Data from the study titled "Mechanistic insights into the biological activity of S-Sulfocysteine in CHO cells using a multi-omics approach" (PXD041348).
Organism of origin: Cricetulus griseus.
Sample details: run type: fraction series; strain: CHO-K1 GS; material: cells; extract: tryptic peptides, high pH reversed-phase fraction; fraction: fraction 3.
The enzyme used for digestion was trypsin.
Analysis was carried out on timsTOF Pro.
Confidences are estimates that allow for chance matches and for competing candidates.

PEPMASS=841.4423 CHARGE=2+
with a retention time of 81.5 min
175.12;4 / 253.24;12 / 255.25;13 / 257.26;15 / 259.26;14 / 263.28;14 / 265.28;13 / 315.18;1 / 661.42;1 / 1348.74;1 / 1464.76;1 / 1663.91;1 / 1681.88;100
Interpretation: [TMTpro]-GSVIGSSC[Carbamidomethyl]VIQDR
Estimated probability: 60%
Precursor neutral mass: 1680.870 Da
Peak assignments: 175.12 = y1, 661.42 = b4, 1681.88 = precursor